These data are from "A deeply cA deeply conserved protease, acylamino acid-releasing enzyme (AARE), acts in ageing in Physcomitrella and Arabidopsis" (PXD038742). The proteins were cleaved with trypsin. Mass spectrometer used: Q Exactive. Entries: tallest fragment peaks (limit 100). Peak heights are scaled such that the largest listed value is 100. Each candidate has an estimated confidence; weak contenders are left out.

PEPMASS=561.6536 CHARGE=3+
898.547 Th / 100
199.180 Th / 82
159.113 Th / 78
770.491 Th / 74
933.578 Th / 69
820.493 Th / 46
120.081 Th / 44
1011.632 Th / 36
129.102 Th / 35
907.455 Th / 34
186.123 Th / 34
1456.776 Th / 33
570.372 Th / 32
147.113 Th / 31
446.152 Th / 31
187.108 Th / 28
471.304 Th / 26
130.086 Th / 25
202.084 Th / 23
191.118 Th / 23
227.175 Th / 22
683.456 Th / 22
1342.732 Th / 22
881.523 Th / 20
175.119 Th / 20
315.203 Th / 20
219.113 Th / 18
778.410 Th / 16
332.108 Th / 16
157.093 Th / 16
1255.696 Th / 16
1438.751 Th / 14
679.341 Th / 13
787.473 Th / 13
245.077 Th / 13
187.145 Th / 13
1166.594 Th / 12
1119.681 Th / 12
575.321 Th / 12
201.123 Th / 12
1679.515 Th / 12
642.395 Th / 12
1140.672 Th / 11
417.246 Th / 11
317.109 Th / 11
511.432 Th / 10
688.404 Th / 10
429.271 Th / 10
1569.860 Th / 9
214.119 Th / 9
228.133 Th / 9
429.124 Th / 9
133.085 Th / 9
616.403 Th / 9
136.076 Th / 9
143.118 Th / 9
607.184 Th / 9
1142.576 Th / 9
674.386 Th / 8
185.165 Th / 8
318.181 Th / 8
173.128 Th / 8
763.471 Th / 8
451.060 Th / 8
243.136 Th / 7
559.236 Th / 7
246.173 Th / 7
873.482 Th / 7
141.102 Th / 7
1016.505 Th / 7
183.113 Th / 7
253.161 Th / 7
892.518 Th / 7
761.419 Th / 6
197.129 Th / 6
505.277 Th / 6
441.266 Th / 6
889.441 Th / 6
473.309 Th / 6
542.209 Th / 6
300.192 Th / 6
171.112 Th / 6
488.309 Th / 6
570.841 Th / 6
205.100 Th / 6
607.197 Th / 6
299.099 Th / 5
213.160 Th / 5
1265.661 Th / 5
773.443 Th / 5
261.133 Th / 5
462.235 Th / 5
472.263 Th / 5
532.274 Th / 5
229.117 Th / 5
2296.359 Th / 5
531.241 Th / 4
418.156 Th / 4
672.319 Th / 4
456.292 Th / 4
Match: IINSDEIQSIVRPAK
Conf.: 99%
Alternatives: none
Molecular formula: C73H127N21O24
Explained intensity: 43%
Backbone bonds with an ion: 13 of 14
Annotated peaks: 129.102 y1-18 | 130.086 y1-17 | 147.113 y1 | 199.180 a2 | 201.123 y2-17 | 227.175 b2 | 299.099 NSD-18 internal | 315.203 y3 | 317.109 NSD internal | 332.108 SDE internal | 441.266 y8-17(2+) | 446.152 NSDE internal | 456.292 SIVR internal | 471.304 y4 | 570.372 y5 | 570.841 y10(2+) | 672.319 b6 | 683.456 y6 | 770.491 y7 | 881.523 y8-17 | 898.547 y8 | 1011.632 y9 | 1140.672 y10 | 1255.696 y11 | 1342.732 y12 | 1456.776 y13 | 1569.860 y14
Apparently also in the isolation window: SVLGFKELVK (2+, m/z 560.34): 187.108 b2 | 300.192 b3 | 488.309 y4 | 616.403 y5 | 761.419 b7 | 763.471 y6 | 820.493 y7 | 933.578 y8